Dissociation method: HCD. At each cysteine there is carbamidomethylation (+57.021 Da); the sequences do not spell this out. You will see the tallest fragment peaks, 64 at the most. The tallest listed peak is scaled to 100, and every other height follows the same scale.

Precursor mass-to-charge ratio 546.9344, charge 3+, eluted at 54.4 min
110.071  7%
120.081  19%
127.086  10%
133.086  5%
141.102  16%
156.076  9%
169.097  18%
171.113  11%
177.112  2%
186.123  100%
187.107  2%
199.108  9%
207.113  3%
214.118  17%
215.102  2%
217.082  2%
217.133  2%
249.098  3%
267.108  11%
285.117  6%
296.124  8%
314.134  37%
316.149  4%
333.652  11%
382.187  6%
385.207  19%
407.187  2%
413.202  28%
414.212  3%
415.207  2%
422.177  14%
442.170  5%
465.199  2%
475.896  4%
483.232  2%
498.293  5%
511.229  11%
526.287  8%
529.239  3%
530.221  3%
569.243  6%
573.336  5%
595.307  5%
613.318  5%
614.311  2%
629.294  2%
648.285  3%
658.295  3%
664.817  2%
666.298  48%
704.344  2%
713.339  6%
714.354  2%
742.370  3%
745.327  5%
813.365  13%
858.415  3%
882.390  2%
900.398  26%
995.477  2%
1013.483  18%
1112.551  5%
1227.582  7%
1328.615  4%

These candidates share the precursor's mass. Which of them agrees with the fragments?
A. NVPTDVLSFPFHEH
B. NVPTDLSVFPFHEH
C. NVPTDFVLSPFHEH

Option A: NVPTDVLSFPFHEH.

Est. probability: 0.99
Marked peaks: imm. H (110.071), imm. F (120.081), y1+ (156.076), int PT-CO (171.113), a2+ (186.123), int DV-CO (187.107), int PT (199.108), b2+ (214.118), int DV (215.102), int TD (217.082), y2-H2O+ (267.108), y2+ (285.117), int PTD-H2O (296.124), int PTD (314.134), int TDV (316.149), y5++ (333.652), int PFH (382.187), y6++ (407.187), int VPTD (413.202), y3+ (422.177), y12+++ (475.896), int PFHE (511.229), int PTDVL (526.287), y4+ (569.243), int PTDVLS (613.318), y5-H2O+ (648.285), y11++ (664.817), y5+ (666.298), y12-H2O++ (704.344), y12++ (713.339), b13++ (742.370), y6+ (813.365), y7-H2O+ (882.390), y7+ (900.398), y8-H2O+ (995.477), y8+ (1013.483), y9+ (1112.551), y10+ (1227.582), y11+ (1328.615)